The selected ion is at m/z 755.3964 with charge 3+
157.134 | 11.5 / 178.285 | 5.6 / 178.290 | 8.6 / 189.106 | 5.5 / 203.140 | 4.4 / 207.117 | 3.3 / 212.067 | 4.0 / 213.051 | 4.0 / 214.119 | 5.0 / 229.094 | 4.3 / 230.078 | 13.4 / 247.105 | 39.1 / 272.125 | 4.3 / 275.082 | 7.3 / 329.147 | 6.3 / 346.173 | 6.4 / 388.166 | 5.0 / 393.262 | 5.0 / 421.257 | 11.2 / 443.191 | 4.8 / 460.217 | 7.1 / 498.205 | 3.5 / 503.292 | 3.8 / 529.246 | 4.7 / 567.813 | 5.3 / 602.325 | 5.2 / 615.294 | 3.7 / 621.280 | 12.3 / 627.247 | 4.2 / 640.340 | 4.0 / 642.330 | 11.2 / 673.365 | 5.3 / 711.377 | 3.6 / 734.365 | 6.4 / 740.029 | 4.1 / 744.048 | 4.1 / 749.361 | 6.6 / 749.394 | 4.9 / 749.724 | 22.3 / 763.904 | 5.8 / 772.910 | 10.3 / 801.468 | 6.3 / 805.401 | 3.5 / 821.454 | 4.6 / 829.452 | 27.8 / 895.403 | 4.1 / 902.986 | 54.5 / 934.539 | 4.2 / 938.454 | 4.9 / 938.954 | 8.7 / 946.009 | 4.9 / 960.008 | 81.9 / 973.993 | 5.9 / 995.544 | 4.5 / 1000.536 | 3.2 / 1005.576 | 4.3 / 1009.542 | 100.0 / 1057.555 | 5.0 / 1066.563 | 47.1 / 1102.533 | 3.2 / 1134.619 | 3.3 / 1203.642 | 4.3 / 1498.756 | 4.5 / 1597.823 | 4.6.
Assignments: y2 at 247.11, y3 at 346.17, y4 at 460.22, b4 at 421.26, b8 at 821.45, b9 at 934.54, b10 at 1005.58, b10(2+) at 503.29, b11 at 1134.62, b11(2+) at 567.81, b15(2+) at 772.91, b16(2+) at 829.45, b17(2+) at 902.99, b18(2+) at 960.01, b19(2+) at 1009.54, b20(2+) at 1066.56, y2-18 at 229.09, y2-17 at 230.08, y3-17 at 329.15, y4-17 at 443.19, b12-18 at 1203.64, b12-18(2+) at 602.33, b15-18(2+) at 763.90, b19-18(2+) at 1000.54, b20-18(2+) at 1057.56, a4 at 393.26, p-18(3+) at 749.39, p-17(3+) at 749.72, int NV at 214.12
First choice: LIGHPTTTLAESVSHLFNVNN, probability 99%
Molecular formula: C100H158N28O32
Theoretical neutral mass: 2263.1597 Da
Precursor mass error: +3.4 ppm
Intensity explained: 72%
Bonds covered: 11 of 20
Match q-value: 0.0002
Source protein: Quinone oxidoreductase 2 (qorB, P39315)
Taxon: Escherichia coli
Precursor neutral mass: 2263.167 Da
Order taken from the database: L1-H4, P5-T8, S12-H15

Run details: The sample material stems from Escherichia coli. Sample conditions: fraction: peptide SEC fraction 8. Digestion was done with trypsin. MS2 spectra: HCD, acquired on Orbitrap Fusion Lumos.